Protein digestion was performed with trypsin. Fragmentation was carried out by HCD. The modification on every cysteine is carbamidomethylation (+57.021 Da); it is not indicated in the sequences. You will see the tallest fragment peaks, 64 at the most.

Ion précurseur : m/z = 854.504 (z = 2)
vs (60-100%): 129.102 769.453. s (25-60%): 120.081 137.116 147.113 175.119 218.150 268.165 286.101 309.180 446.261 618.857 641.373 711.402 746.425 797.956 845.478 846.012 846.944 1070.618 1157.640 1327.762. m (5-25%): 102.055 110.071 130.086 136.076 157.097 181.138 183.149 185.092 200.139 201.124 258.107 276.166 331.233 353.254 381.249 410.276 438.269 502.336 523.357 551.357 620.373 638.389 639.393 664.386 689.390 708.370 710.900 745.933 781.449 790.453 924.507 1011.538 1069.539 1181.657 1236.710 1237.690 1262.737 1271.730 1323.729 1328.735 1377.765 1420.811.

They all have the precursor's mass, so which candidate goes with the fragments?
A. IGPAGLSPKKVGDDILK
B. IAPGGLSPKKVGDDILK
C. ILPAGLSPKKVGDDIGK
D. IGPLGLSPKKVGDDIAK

D
Matching b and y ions: 5 for A, 3 for B, 3 for C and 21 for D.

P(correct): 0.99
Annotation: 129.10 y1-H2O | 130.09 y1-NH3 | 147.11 y1 | 200.14 y2-H2O | 201.12 y2-NH3 | 218.15 y2 | 268.17 b3 | 331.23 y3 | 353.25 a4 | 381.25 b4 | 410.28 a5 | 438.27 b5 | 446.26 y4 | 523.36 a6 | 551.36 b6 | 620.37 b7-H2O | 638.39 b7 | 664.39 y13++ | 689.39 b14++ | 745.93 b15++ | 769.45 y15++ | 781.45 b16++ | 797.96 y16++ | 845.48 y8 | 1070.62 y10 | 1157.64 y11 | 1262.74 b13 | 1327.76 y13 | 1377.77 b14